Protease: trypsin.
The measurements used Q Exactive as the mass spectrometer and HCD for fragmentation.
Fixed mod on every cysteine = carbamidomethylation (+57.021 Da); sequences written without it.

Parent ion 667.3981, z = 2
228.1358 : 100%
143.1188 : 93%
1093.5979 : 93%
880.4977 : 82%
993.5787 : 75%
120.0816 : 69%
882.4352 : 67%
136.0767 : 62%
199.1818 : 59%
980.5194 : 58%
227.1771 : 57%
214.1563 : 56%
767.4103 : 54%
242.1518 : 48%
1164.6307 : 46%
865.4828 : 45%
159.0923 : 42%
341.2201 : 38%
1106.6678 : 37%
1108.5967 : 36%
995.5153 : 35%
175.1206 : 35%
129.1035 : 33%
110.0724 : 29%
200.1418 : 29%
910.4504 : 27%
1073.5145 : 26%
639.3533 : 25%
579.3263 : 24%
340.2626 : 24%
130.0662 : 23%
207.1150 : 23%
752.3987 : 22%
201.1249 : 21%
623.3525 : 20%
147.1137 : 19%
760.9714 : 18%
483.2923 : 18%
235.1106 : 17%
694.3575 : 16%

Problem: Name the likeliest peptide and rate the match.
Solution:
1. INILLQTYISR: 0.99

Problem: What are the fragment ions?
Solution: 136.0767 imm. Y; 175.1206 y1; 200.1418 a2; 228.1358 b2; 340.2626 int. ILL; 341.2201 b3; 639.3533 y5; 767.4103 y6; 880.4977 y7; 993.5787 y8; 1106.6678 y9

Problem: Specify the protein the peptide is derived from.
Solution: Activating signal cointegrator 1 complex subunit 3 (ASCC3, Q8N3C0), residues 1057 to 1067.

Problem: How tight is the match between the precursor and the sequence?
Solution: The error is +3.8 ppm relative to the theoretical m/z of 667.3955.

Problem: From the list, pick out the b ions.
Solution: b2 and b3.